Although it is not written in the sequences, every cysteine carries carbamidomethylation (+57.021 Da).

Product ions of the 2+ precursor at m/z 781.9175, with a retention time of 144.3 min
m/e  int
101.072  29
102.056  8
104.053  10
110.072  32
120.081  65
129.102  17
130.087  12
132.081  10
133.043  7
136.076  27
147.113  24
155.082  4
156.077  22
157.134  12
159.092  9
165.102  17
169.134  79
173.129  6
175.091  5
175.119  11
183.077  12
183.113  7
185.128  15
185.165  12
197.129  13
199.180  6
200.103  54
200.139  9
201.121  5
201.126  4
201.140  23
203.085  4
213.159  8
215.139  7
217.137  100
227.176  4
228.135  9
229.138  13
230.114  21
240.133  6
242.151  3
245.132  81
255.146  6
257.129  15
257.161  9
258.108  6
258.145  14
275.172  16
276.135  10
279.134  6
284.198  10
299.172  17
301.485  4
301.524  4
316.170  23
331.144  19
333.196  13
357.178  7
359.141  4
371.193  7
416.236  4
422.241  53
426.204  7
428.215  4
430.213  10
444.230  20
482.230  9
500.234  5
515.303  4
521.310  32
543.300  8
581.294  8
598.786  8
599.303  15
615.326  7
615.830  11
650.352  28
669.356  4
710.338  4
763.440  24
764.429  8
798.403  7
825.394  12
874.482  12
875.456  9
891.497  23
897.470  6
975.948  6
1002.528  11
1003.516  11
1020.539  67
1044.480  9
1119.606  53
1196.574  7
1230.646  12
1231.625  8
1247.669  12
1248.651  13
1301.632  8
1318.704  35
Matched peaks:
mz,ion
101.07,imm. Q
102.06,imm. E
104.05,imm. M
120.08,imm. F
129.10,y1-18
130.09,y1-17
147.11,y1
175.09,int. MA-28
200.10,int. AQ
200.14,int. QV-28
203.09,int. MA
217.14,a2
228.14,int. QV
230.11,int. EQ-28
242.15,int. QL
245.13,b2
257.16,y2-18
258.11,int. EQ
258.15,y2-17
275.17,y2
276.14,int. FQ
299.17,int. AQV
316.17,b3
331.14,int. MAQ
357.18,int. QVE
371.19,int. EQL
416.24,a4
422.24,y3
428.22,int. AQVE
430.21,int. MAQV
444.23,b4
500.23,int. EQLE
515.30,a5
521.31,y4
543.30,b5
615.33,y10-18^2
650.35,y5
763.44,y6
891.50,y7
1002.53,y8-18
1003.52,y8-17
1020.54,y8
1119.61,y9
1230.65,y10-17
1247.67,y10
1318.70,y11
Candidate: LMAQVEQLEVFQK
Match probability: 99%
Calculated mass: 1561.8174 Da; Precursor error: +1.9 ppm; Measured neutral mass: 1561.820 Da

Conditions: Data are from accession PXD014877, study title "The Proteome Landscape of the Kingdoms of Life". Automated in-StageTip (PreOmics iST) lysis, reduction and alkylation at 95 °C, trypsin/LysC digestion; eukaryotic peptides fractionated into 8 high-pH reversed-phase fractions; nanoLC on uPAC micropillar columns, label-free DDA on Q Exactive HF-X. The sample: organism: Gallus gallus; fraction: high-pH fraction 7. Enzyme: trypsin. Fragmentation: HCD.